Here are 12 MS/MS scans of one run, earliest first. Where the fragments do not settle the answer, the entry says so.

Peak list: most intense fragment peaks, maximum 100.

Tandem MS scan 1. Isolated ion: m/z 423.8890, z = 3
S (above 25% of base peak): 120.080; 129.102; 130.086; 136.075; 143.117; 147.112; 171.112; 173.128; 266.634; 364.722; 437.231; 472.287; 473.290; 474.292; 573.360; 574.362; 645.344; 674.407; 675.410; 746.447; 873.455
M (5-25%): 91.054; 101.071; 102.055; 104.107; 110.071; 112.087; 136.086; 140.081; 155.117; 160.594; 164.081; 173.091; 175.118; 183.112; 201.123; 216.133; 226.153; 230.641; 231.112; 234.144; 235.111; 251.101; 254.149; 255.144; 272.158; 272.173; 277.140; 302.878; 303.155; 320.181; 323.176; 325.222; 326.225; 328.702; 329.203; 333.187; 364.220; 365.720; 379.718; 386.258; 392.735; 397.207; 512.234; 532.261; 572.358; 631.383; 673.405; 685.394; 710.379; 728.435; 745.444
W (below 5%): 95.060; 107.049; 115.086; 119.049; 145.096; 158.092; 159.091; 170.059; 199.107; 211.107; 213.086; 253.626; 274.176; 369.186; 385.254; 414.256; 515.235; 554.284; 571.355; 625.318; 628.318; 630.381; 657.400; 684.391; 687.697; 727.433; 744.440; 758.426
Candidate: [+26.0157]-HRPDLIDYSK 80%
Fragment matches: imm(H) = 110.07, imm(R-NH3) = 112.09, y1-H2O = 129.10, y1-NH3 = 130.09, imm(Y) = 136.08, a1 = 136.09, y1 = 147.11, b2++ = 160.59, b1 = 164.08, y3++ = 199.11, y2-H2O = 216.13, y2 = 234.14, b4++ = 266.63, b2-NH3 = 303.16, b2 = 320.18, b5++ = 323.18, int(RPD) = 369.19, b6++ = 379.72, y3 = 397.21, b7++ = 437.23, y4 = 512.23, b4-NH3 = 515.24, b4 = 532.26, int(PDLID) = 554.28, y5 = 625.32, b5-NH3 = 628.32, b5 = 645.34, b6 = 758.43, b7 = 873.46

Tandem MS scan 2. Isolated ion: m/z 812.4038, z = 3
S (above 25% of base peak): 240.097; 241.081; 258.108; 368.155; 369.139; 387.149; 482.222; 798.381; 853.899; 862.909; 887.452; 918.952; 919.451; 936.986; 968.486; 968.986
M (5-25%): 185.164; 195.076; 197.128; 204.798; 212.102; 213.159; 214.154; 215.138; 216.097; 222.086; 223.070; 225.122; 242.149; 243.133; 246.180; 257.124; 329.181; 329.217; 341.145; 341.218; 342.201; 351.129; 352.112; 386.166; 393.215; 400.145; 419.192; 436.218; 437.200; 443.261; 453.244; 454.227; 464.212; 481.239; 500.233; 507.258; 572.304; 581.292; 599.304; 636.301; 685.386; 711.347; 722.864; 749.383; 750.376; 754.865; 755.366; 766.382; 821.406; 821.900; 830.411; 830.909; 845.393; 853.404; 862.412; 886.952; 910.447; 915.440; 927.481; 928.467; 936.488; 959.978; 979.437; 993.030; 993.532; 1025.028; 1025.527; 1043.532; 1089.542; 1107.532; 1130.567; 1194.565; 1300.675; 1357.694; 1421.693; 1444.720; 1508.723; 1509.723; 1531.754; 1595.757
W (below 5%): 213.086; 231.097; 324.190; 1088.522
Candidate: EQQ[+0.9840]IVIQSSGGLSKDDIENM[+15.9949]VK 95%
Mass error: -0.1 ppm
Fragment matches: int(IV-CO) = 185.16, int(IV) = 213.16, int(IQ-CO) = 214.15, int(Q[+0.9840]I-CO) = 215.14, int(QS) = 216.10, b2-H2O = 240.10, b2-NH3 = 241.08, int(IQ) = 242.15, int(Q[+0.9840]I) = 243.13, y2 = 246.18, b2 = 258.11, int(IQS) = 329.18, y3-CH4SO = 329.22, int(VIQ) = 341.22, int(Q[+0.9840]IV) = 342.20, b3-H2O = 369.14, b3 = 387.15, y3 = 393.22, y4-CH4SO = 443.26, b4-H2O = 482.22, b4 = 500.23, y4 = 507.26, y5-CH4SO = 572.30, b5-H2O = 581.29, b5 = 599.30, y5 = 636.30, y6-CH4SO = 685.39, y13++ = 711.35, y14-CH4SO++ = 722.86, y6 = 749.38, y14++ = 754.87, y14++ iso1 = 755.37, y15-CH4SO++ = 766.38, y15++ = 798.38, y16-CH4SO++ = 830.41, y16-CH4SO++ iso1 = 830.91, y16-H2O++ = 853.40, y16-NH3++ = 853.90, y16++ = 862.41, y16++ iso1 = 862.91, y17-CH4SO++ = 886.95, y17-CH4SO++ iso1 = 887.45, b8-NH3 = 910.45, y8-CH4SO = 915.44, y17++ = 918.95, y17++ iso1 = 919.45, b8 = 927.48, y18-CH4SO++ = 936.49, y18-CH4SO++ iso1 = 936.99, y18-NH3++ = 959.98, y18++ = 968.49, y18++ iso1 = 968.99, y8 = 979.44, y19-CH4SO++ = 993.03, y19-CH4SO++ iso1 = 993.53, y19++ = 1025.03, y19++ iso1 = 1025.53, y9-CH4SO = 1043.53, y20++ = 1089.54, y9 = 1107.53, y10-CH4SO = 1130.57, y10 = 1194.57, y12-CH4SO = 1300.68, y13-CH4SO = 1357.69, y13 = 1421.69, y14-CH4SO = 1444.72, y14 = 1508.72, y14 iso1 = 1509.72, y15-CH4SO = 1531.75, y15 = 1595.76

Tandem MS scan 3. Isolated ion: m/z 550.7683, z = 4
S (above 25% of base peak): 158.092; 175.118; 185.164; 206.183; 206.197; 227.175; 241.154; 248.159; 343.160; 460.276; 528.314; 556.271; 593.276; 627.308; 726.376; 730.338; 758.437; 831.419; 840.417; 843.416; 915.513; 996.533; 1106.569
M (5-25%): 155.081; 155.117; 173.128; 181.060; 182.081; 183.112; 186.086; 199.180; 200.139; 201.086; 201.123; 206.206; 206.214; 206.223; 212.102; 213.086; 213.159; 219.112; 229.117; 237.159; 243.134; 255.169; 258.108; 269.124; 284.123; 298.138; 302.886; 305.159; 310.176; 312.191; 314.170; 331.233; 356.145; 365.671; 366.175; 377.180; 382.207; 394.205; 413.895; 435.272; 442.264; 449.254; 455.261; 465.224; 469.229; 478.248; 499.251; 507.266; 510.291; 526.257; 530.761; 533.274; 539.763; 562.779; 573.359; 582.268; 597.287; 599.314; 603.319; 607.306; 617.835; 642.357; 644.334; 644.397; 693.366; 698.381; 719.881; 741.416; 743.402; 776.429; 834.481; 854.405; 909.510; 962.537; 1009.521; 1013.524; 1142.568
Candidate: [+42.0106]-ERVEAVNM[+15.9949]AEGIIHDTETK 40%
Fragment matches: y2 = 248.16, y6++ = 365.67, y4 = 478.25, y9++ = 507.27, b4 = 556.27, y10-H2O++ = 562.78, y5 = 593.28, a5 = 599.31, y11++ = 607.31, b5 = 627.31, a6 = 698.38, b6 = 726.38, y6 = 730.34, b7 = 840.42, y7 = 843.42, y9 = 1013.52, y10 = 1142.57

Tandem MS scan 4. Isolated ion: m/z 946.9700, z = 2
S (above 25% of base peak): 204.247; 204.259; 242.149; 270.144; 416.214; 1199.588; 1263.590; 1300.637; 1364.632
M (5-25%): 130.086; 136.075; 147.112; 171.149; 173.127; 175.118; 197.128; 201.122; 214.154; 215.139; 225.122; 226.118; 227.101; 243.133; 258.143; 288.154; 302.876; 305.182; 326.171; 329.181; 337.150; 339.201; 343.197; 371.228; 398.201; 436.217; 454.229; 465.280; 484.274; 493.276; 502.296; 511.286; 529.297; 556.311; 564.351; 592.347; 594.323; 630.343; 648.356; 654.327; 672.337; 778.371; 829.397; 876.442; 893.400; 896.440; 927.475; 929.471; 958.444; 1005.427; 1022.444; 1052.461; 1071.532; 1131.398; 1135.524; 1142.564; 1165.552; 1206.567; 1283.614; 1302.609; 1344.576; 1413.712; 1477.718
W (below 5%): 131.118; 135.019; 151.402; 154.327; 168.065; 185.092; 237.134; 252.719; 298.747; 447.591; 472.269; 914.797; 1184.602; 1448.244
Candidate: SSIQITGALEDQ[+0.9840]M[+15.9949]NQLK 90%; SSIQITGALEDQM[+15.9949]N[+0.9840]QLK 5%
Mass error: +3.0 ppm
Fragment matches, taking the likeliest candidate: y1-NH3 = 130.09, y1 = 147.11, int(GAL) = 242.15, b3-H2O = 270.14, b3 = 288.15, int(SIQ) = 329.18, int(QIT) = 343.20, y3-NH3 = 371.23, b4-H2O = 398.20, b4 = 416.21, y4 = 502.30, b5-H2O = 511.29, b5 = 529.30, b6 = 630.34, y6 = 778.37, y7-CH4SO = 829.40, y7 = 893.40, y8-CH4SO = 958.44, y8-NH3 = 1005.43, y8 = 1022.44, y9-CH4SO = 1071.53, y9 = 1135.52, y10-CH4SO = 1142.56, y11-CH4SO = 1199.59, y10 = 1206.57, y11 = 1263.59, y12-CH4SO = 1300.64, y12 = 1364.63, y13-CH4SO = 1413.71, y13 = 1477.72

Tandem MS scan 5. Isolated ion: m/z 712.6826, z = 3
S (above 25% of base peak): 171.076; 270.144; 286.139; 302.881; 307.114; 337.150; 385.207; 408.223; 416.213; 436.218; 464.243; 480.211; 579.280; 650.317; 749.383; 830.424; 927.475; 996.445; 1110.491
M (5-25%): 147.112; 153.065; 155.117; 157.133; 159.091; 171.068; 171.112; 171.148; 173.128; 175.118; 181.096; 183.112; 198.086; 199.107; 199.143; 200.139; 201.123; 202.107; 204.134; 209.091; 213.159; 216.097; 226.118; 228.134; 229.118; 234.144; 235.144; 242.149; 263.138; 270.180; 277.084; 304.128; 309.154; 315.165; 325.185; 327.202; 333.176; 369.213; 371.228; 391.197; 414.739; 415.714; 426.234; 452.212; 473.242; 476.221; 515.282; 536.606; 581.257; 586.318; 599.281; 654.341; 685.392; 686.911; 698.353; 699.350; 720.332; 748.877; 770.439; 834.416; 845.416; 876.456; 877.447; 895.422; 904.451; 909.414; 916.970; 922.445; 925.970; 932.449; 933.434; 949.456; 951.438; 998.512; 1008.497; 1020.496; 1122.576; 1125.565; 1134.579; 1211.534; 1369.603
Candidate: [+42.0106]-GAVVGIDLGTTNSC[+57.0215]VAVM[+15.9949]EGK 85%
Mass error: +1.0 ppm
Fragment matches: y1 = 147.11, b2-H2O = 153.07, b2 = 171.08, y2 = 204.13, a3 = 242.15, b3 = 270.14, int(AVV) = 270.18, int(GID) = 286.14, y3-H2O = 315.17, int(AVVG) = 327.20, y3 = 333.18, b4 = 369.21, int(VGID) = 385.21, b5-H2O = 408.22, y4-CH4SO = 416.21, b5 = 426.23, y4 = 480.21, y5-CH4SO = 515.28, y5 = 579.28, y6-CH4SO = 586.32, y6 = 650.32, b7 = 654.34, y7 = 749.38, y8-CH4SO = 845.42, y8 = 909.41, y9-CH4SO = 932.45, y9 = 996.45, y10 = 1110.49, b12-H2O = 1122.58, y11 = 1211.53, y13 = 1369.60

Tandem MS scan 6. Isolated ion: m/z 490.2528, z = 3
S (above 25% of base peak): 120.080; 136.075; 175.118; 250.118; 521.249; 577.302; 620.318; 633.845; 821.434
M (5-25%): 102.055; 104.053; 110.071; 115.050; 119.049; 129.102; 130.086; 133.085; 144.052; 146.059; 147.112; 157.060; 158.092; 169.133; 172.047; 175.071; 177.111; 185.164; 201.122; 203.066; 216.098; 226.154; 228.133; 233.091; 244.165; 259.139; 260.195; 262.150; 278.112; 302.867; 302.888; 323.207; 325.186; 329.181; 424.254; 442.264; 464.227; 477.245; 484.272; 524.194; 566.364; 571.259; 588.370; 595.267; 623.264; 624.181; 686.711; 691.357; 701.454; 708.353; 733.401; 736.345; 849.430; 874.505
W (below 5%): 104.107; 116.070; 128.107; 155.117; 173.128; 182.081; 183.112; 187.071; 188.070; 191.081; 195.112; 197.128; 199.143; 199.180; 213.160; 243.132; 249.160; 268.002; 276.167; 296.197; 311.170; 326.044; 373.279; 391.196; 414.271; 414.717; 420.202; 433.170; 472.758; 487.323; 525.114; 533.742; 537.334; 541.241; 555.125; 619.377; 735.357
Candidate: SDIGEVILVGGMTR with a sodium ion in place of a proton (+21.982 Da); the site is not settled 90%
Fragment matches: imm(M) = 104.05, y1-NH3 = 158.09, a2 = 175.07, y1 = 175.12, b2 = 203.07, y2-NH3 = 259.14, y2 = 276.17, y4 = 464.23, y5 = 521.25, b5 = 524.19, y11++ = 577.30, a6 = 595.27, y6 = 620.32, b6 = 623.26, y12++ = 633.85, y13++ = 691.36, a7 = 708.35, y7 = 733.40, b7 = 736.35, a8 = 821.43, b8 = 849.43

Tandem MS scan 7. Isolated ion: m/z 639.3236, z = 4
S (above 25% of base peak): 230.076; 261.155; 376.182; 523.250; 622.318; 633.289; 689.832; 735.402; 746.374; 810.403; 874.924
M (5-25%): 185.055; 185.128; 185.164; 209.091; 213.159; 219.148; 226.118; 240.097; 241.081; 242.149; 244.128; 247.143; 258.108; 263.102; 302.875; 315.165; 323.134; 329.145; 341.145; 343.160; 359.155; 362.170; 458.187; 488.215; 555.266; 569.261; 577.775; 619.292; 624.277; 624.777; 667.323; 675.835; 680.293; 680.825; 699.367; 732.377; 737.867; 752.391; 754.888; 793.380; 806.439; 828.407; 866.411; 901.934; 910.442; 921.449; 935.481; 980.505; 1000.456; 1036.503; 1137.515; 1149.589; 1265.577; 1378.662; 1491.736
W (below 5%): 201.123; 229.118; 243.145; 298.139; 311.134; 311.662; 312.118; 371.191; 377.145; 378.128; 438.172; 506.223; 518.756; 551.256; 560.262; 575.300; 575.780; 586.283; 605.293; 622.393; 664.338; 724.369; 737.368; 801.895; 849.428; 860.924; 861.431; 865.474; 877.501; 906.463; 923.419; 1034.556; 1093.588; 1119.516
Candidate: N[+0.9840]NIDKLEGDHQLIQEALVFDNK 85%; NN[+0.9840]IDKLEGDHQLIQEALVFDNK 15%
Mass error: -2.3 ppm
Fragment matches, taking the likeliest candidate: int(AL) = 185.13, int(LV-CO) = 185.16, int(ID-CO) = 201.12, int(LV) = 213.16, int(VF-CO) = 219.15, int(ID) = 229.12, b2 = 230.08, int(QE-H2O) = 240.10, int(QL) = 242.15, y2-H2O = 243.15, y2-NH3 = 244.13, int(VF) = 247.14, int(QE) = 258.11, y2 = 261.16, int(FD) = 263.10, int(QEA-H2O) = 311.13, y5++ = 311.66, a3 = 315.17, int(QEA) = 329.15, b3 = 343.16, y3-NH3 = 359.16, int(VFD) = 362.17, int(IQE) = 371.19, y3 = 376.18, int(FDN) = 377.15, int(GDHQ) = 438.17, b4 = 458.19, y4-NH3 = 506.22, y4 = 523.25, b10++ = 569.26, b5 = 586.28, y5-NH3 = 605.29, y5 = 622.32, b11-NH3++ = 624.78, b11++ = 633.29, b12-H2O++ = 680.83, b12++ = 689.83, b6 = 699.37, y6 = 735.40, b13-H2O++ = 737.37, b13-NH3++ = 737.87, b13++ = 746.37, b14-NH3++ = 801.90, y7 = 806.44, b14++ = 810.40, b7 = 828.41, b15-NH3++ = 866.41, b15++ = 874.92, b16-NH3++ = 901.93, b16++ = 910.44, y8 = 935.48, b9 = 1000.46, b10 = 1137.52, b11 = 1265.58, b12 = 1378.66, b13 = 1491.74

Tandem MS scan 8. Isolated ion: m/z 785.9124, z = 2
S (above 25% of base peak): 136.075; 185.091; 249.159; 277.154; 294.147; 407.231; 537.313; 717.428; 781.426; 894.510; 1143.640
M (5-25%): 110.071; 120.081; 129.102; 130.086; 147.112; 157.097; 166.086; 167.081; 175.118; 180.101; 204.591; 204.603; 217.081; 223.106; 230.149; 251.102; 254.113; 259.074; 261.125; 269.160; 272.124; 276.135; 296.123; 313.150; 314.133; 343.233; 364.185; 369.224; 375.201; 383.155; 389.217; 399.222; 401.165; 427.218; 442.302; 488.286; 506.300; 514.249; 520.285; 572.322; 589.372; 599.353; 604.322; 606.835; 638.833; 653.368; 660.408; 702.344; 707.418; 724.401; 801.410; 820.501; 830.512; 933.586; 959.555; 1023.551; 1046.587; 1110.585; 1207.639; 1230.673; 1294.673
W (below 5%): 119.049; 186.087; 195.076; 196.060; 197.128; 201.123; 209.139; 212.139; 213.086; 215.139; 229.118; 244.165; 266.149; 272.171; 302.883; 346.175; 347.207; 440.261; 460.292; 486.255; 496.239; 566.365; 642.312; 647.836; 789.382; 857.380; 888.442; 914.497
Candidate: LYSPSQ[+0.9840]IGAFVLM[+15.9949]K 99%
Mass error: -0.6 ppm
Fragment matches: imm(F) = 120.08, y1-H2O = 129.10, y1-NH3 = 130.09, imm(Y) = 136.08, y1 = 147.11, int(SP-CO) = 157.10, int(SP-H2O) = 167.08, int(SP) = 185.09, int(SQ[+0.9840]) = 217.08, int(YS-CO) = 223.11, y2-CH4SO = 230.15, a2 = 249.16, int(YS) = 251.10, int(SPS-H2O) = 254.11, int(LM[+15.9949]) = 261.13, int(SPS) = 272.12, y2-H2O = 276.14, b2 = 277.15, y2 = 294.15, int(PSQ[+0.9840]-H2O) = 296.12, int(PSQ[+0.9840]) = 314.13, y3-CH4SO = 343.23, b3-H2O = 346.18, b3 = 364.19, int(GAFV) = 375.20, int(IGAF) = 389.22, int(SPSQ[+0.9840]) = 401.17, y3 = 407.23, int(PSQ[+0.9840]I) = 427.22, y4-CH4SO = 442.30, y4-H2O = 488.29, y4 = 506.30, y11-CH4SO++ = 572.32, y5-CH4SO = 589.37, y11++ = 604.32, y12-H2O++ = 638.83, y12++ = 647.84, y5 = 653.37, y6-CH4SO = 660.41, y7-CH4SO = 717.43, y6 = 724.40, y7 = 781.43, y8-CH4SO = 830.51, y8 = 894.51, y9-CH4SO = 959.56, y9 = 1023.55, y10-CH4SO = 1046.59, y10 = 1110.59, y11-CH4SO = 1143.64, y11 = 1207.64, y12-CH4SO = 1230.67, y12 = 1294.67

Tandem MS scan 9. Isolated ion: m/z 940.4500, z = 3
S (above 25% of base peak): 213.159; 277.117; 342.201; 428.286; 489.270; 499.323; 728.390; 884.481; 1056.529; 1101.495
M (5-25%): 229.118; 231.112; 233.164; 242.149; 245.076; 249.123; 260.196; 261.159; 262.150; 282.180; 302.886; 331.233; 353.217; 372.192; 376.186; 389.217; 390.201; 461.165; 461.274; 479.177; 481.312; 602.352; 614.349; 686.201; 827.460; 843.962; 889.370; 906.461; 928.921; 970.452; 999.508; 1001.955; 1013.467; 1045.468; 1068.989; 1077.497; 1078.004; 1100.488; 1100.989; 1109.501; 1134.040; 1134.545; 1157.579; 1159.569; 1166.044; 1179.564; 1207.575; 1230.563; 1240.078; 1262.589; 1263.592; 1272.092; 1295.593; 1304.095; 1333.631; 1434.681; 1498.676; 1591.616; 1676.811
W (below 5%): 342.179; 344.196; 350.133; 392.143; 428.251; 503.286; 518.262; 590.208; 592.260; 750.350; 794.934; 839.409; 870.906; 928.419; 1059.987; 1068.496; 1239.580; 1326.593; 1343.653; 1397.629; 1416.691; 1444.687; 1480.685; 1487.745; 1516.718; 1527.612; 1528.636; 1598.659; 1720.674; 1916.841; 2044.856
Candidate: IVEFLQSFDEITAM[+15.9949]TGDGVNDAPALK with a sodium ion in place of a proton (+21.982 Da); the site is not settled 90%
Fragment matches: b2 = 213.16, int(VE) = 229.12, int(FL-CO) = 233.16, int(LQ) = 242.15, int(EF-CO) = 249.12, y2 = 260.20, int(FL) = 261.16, int(EF) = 277.12, int(PAL) = 282.18, y3 = 331.23, b3 = 342.20, int(SFD) = 350.13, int(APAL) = 353.22, int(EFL-H2O) = 372.19, int(VEF) = 376.19, int(FLQ) = 389.22, int(EFL) = 390.20, y4 = 428.29, a4 = 461.27, b4 = 489.27, y5 = 499.32, int(EFLQ) = 518.26, b5 = 602.35, y6 = 614.35, y7 = 728.39, y8 = 827.46, y17++ = 870.91, y9 = 884.48, y18++ = 928.42, y18++ iso1 = 928.92, y10 = 999.51, y19++ = 1001.96, y20-CH4SO++ = 1013.47, y20++ = 1045.47, y11 = 1056.53, y21-CH4SO++ = 1077.50, y21-CH4SO++ iso1 = 1078.00, y21-H2O++ = 1100.49, y21-NH3++ = 1100.99, y21-NH3++ iso1 = 1101.50, y21++ = 1109.50, y22-CH4SO++ = 1134.04, y22-CH4SO++ iso1 = 1134.55, y12 = 1157.58, y22++ = 1166.04, y23-CH4SO++ = 1207.58, b10 = 1230.56, y23++ = 1239.58, y24-CH4SO++ = 1272.09, y24-NH3++ = 1295.59, y24++ = 1304.10, b11 = 1343.65, a12 = 1416.69, b12 = 1444.69, y17-CH4SO = 1676.81

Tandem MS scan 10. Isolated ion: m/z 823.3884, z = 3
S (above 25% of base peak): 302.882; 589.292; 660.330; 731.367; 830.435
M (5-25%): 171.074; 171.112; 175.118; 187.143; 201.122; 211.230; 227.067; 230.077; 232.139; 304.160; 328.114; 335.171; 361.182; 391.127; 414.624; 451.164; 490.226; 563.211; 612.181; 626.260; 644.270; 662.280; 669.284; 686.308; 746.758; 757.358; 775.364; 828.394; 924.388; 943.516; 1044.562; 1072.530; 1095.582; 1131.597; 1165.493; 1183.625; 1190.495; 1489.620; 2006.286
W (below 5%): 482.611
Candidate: [+43.0058]-TASEMVLADDNFSTIVAAVEEGR 55%
Fragment matches: int(VA) = 171.11, y1 = 175.12, int(DN) = 230.08, y2 = 232.14, y3 = 361.18, y4 = 490.23, b5 = 563.21, y5 = 589.29, b6-H2O = 644.27, y6 = 660.33, b6 = 662.28, y7 = 731.37, b7-H2O = 757.36, b7 = 775.36, b8-H2O = 828.39, y8 = 830.44, y9 = 943.52, y10 = 1044.56, y11 = 1131.60, b11 = 1190.50

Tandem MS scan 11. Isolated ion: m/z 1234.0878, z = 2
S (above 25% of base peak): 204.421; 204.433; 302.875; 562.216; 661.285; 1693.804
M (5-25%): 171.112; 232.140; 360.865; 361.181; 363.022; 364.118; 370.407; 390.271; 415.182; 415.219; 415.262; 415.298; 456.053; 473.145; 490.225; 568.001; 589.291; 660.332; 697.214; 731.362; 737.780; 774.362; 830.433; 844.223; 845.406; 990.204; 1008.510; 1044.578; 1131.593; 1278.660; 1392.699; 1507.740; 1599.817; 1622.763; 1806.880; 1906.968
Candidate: [+26.0157]-TASEM[+15.9949]VLADDNFSTIVAAVEEGR 90%
Mass error: +1.1 ppm
Fragment matches: a2 = 171.11, y2 = 232.14, y3 = 361.18, int(SEM[+15.9949]) = 364.12, b4 = 415.18, y4 = 490.23, b5 = 562.22, y5 = 589.29, y6 = 660.33, b6 = 661.29, y7 = 731.36, b7 = 774.36, y8 = 830.43, b8 = 845.41, y10 = 1044.58, y11 = 1131.59, y12 = 1278.66, y13 = 1392.70, y14 = 1507.74, y15 = 1622.76, y16 = 1693.80, y17 = 1806.88

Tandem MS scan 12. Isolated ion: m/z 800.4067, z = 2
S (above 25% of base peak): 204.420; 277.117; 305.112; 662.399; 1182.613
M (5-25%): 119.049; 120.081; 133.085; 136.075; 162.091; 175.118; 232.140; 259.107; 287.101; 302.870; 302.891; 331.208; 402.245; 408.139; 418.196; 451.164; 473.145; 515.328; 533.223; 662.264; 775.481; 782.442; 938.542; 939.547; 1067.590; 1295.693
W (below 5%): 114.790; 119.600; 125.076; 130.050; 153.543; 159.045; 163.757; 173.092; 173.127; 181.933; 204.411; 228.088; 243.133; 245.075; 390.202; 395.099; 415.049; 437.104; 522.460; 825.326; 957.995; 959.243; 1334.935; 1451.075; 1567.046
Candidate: [+42.0106]-DFLDEYIFLAVGR 80%
Fragment matches: imm(F) = 120.08, a1 = 130.05, imm(Y) = 136.08, y1 = 175.12, y2 = 232.14, int(DE) = 245.08, a2 = 277.12, b2-H2O = 287.10, b2 = 305.11, y3 = 331.21, a3 = 390.20, y4 = 402.25, int(DEY) = 408.14, b3 = 418.20, y5 = 515.33, b4 = 533.22, b5 = 662.26, y6 = 662.40, y7 = 775.48, b6 = 825.33, y8 = 938.54, y8 iso1 = 939.55, y9 = 1067.59, y10 = 1182.61, y11 = 1295.69

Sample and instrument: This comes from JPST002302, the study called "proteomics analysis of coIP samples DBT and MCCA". The sample under study is from Mus musculus. Heart lysates in RIPA buffer immunoprecipitated with anti-DBT, anti-MCCA or IgG on protein G beads; tryptic peptides analysed label-free by nanoLC C18 on Q Exactive HF, positive ESI, data-dependent acquisition. Recorded for this sample: genotype: wild type; treatment: anti-MCCA antibody pull-down. For digestion, trypsin was used. Dissociation method: HCD.